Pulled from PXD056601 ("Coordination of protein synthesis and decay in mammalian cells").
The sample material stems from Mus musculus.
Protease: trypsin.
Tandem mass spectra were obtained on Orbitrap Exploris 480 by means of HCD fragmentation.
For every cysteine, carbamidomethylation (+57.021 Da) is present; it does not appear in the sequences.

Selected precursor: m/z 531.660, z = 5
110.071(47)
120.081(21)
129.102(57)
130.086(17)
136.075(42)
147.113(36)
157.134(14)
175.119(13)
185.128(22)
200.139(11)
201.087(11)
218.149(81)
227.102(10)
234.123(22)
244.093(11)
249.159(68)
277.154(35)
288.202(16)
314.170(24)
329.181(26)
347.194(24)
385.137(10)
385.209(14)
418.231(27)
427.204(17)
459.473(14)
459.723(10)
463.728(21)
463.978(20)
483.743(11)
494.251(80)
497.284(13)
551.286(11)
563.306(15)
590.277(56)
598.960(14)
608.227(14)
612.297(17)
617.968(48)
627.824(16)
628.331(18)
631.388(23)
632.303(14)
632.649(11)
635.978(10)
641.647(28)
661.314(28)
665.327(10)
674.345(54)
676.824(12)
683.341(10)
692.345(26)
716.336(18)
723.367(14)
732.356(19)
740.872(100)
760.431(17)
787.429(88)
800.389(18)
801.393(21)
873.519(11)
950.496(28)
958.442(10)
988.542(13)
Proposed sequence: KGCALADHLLHTQPHDGAAAGDAEAK
How sure: 0.99
Chemical formula: C111H176N36O38S; Share of listed intensity explained: 37%; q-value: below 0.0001; Order not fixed by the main ion series: K1-D7, L10-Q13, P14-D16, G21-D22
Ion assignments: 218.149 y(2); 129.102 y(1)-H2O; 590.277 y(6); 617.968 b(17) 3+; 110.071 imm H; 147.113 y(1); 661.314 y(7); 641.647 b(18) 3+; 418.231 y(4); 329.181 y(3)-H2O; 347.194 y(3); 732.356 y(8); 716.336 b(7); 427.204 b(8) 2+; 130.086 y(1)-NH3; 598.960 b(16) 3+; 723.367 b(13) 2+; 483.743 b(9) 2+; 244.093 internal-DGA; 200.139 y(2)-H2O; 665.327 b(19) 3+
Looks chimeric with: IPEEHDLESQIRK, charge 3, m/z 531.94; its peaks: 631.388 y(5); 760.431 y(6); 873.519 y(7); 988.542 y(8)